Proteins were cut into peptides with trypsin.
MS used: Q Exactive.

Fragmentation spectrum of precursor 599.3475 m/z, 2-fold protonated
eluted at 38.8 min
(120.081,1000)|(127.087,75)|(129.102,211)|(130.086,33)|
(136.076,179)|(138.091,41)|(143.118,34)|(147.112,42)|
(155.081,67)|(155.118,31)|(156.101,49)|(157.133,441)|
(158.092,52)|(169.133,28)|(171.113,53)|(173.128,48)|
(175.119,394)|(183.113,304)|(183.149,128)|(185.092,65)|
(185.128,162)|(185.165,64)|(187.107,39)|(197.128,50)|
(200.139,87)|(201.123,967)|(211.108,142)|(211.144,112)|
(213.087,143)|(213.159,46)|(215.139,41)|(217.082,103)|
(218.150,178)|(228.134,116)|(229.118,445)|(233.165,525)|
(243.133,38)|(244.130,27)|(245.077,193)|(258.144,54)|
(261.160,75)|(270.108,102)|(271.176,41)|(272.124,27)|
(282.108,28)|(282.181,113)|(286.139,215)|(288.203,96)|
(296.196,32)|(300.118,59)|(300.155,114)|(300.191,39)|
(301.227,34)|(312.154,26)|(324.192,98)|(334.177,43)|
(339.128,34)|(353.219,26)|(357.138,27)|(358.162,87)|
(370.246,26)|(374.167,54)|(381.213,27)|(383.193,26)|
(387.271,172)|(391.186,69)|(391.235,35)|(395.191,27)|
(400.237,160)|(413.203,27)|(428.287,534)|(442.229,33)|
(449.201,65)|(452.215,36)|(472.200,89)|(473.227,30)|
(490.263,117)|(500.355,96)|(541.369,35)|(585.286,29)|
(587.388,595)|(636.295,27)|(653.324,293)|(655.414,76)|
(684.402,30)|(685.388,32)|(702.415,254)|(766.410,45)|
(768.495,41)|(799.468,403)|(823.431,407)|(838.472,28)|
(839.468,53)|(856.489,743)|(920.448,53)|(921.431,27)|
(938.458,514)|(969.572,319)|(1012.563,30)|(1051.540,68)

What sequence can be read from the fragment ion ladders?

The 2+ precursor at m/z 599.3475 corresponds to a neutral mass of 1196.680 Da.

y fragments, read from the C-terminus, starting with one water and one proton (19.018):
y1 175.119: +156.101 = R
y2 288.203: +113.084 = L/I
y3 387.271: +99.068 = V
y4 500.355: +113.084 = L/I
y5 587.388: +87.033 = S
y6 702.415: +115.027 = D
y7 799.468: +97.053 = P
y8 856.489: +57.021 = G
y9 969.572: +113.083 = L/I
From: last y ion; to: whole peptide (MH+); difference: 228.12 = possibly D + L/I, or E + V (order not shown)

These singly charged ions give only part of the sequence: [228.12]LGPDSLVLR. Read L as L or I.

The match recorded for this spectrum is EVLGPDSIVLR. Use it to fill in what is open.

228.12 Da is EV, whose residues add up to 228.111.
The peptide's calculated mass is 1196.676 Da.

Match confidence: 99%
Peaks accounted for: 175.119 y1 | 288.203 y2 | 387.271 y3 | 500.355 y4 | 587.388 y5 | 702.415 y6 | 799.468 y7 | 400.237 y7^2 | 856.489 y8 | 969.572 y9 | 229.118 b2 | 158.092 y1-17 | 271.176 y2-17 | 370.246 y3-17 | 684.402 y6-18 | 685.388 y6-17 | 391.235 y7-18^2 | 838.472 y8-18 | 839.468 y8-17 | 211.108 b2-18 | 324.192 b3-18 | 381.213 b4-18 | 201.123 a2 | 270.108 internal GPD | 282.108 internal PDS-18 | 282.181 internal SIV-18 | 300.118 internal PDS | 300.191 internal SIV | 357.138 internal GPDS | 383.193 internal LGPD | 413.203 internal PDSI